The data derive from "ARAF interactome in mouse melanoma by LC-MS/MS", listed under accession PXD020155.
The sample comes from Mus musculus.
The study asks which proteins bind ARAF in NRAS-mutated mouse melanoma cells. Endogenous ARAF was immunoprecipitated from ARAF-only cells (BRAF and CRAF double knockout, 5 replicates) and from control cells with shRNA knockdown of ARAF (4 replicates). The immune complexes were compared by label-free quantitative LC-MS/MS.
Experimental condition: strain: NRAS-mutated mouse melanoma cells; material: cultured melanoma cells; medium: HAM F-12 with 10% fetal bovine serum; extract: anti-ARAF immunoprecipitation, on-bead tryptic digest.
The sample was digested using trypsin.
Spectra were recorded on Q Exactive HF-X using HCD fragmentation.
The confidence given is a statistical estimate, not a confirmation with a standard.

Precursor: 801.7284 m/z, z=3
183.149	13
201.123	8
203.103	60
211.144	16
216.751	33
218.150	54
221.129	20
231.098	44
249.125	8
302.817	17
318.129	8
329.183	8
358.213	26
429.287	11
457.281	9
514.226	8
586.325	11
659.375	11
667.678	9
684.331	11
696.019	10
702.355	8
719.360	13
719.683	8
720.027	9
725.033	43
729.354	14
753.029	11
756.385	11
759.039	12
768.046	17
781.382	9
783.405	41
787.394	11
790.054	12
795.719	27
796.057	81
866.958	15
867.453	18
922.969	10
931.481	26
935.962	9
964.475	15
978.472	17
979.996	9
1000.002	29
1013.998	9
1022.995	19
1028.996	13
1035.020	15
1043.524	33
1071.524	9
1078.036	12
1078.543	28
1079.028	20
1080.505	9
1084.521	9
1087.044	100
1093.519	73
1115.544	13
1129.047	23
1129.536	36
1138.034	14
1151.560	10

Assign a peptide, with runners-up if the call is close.
- TESSHEQWLFRRLQEEEAK (99%)

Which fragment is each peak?
218.150 y2, 866.958 y13++, 931.481 y14++, 1000.002 y15++, 1043.524 y16++, 696.019 y16+++, 1087.044 y17++, 725.033 y17+++, 1151.560 y18++, 768.046 y18+++, 231.098 b2, 318.129 b3, 964.475 b15++, 1028.996 b16++, 1093.519 b17++, 1129.047 b18++, 201.123 y2-NH3, 329.183 y3-H2O, 922.969 y14-NH3++, 1035.020 y16-NH3++, 1078.036 y17-H2O++, 1078.543 y17-NH3++, 1084.521 b17-H2O++, 203.103 a2, 795.719 precursor-H2O+++, 796.057 precursor-NH3+++, 867.453 y13++ 13C